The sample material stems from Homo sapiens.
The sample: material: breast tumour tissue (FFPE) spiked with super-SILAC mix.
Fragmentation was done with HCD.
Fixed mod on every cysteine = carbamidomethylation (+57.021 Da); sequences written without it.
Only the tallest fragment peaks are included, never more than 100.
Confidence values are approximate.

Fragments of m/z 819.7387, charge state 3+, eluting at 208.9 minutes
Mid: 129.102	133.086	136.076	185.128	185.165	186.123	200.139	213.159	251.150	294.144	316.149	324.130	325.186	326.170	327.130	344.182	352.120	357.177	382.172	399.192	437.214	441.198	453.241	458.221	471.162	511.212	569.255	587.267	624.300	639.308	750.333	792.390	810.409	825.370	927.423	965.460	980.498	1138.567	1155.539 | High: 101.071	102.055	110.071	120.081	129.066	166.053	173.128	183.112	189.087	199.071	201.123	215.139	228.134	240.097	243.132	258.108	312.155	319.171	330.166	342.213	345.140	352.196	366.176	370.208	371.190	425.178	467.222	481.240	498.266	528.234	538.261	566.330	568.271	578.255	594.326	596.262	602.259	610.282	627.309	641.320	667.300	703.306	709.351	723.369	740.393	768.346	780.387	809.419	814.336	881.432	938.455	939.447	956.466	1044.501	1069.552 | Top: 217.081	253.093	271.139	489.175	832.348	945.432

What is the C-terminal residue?
Residue: methionine (M).

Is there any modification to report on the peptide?
Yes. Present: oxidation on M22.

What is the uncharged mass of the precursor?
From (m/z − 1.00728) × 3 we get 2456.194 Da.

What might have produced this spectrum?
- VGNVQELSELSEQVLETLHDAM[Oxidation] 99%

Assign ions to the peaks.
166.053 (y1), 352.120 (y3), 489.175 (y4), 602.259 (y5), 703.306 (y6), 832.348 (y7), 945.432 (y8), 1044.501 (y9), 271.139 (b3), 370.208 (b4), 498.266 (b5), 627.309 (b6), 740.393 (b7), 956.466 (b9), 1069.552 (b10), 425.178 (y4-CH4SO), 471.162 (y4-H2O), 538.261 (y5-CH4SO), 639.308 (y6-CH4SO), 768.346 (y7-CH4SO), 814.336 (y7-H2O), 881.432 (y8-CH4SO), 927.423 (y8-H2O), 980.498 (y9-CH4SO), 1155.539 (y10-NH3), 352.196 (b4-H2O), 481.240 (b5-NH3), 610.282 (b6-NH3), 723.369 (b7-NH3), 809.419 (b8-H2O), 938.455 (b9-H2O), 939.447 (b9-NH3), 1138.567 (b11-H2O), 129.102 (a2), 342.213 (a4), 173.128 (int. LS-CO), 183.112 (int. LS-H2O), 185.165 (int. VL-CO), 189.087 (int. SE-CO), 199.071 (int. SE-H2O), 200.139 (int. VQ-CO), 201.123 (int. LS), 213.159 (int. VL), 215.139 (int. TL), 217.081 (int. SE), 228.134 (int. VQ), 240.097 (int. QE-H2O), 243.132 (int. EL), 251.150 (int. LH), 253.093 (int. HD), 258.108 (int. QE), 312.155 (int. ELS-H2O), 324.130 (int. HDA), 326.170 (int. LET-H2O), 327.130 (int. SEQ-H2O), 330.166 (int. ELS), 344.182 (int. LET), 345.140 (int. SEQ), 357.177 (int. VQE), 366.176 (int. LHD), 371.190 (int. QEL), 437.214 (int. LHDA), 458.221 (int. QELS), 467.222 (int. TLHD), 101.071 (imm(Q)), 102.055 (imm(E)), 110.071 (imm(H))

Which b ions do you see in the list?
b3, b4, b5, b6, b7, b9 and b10.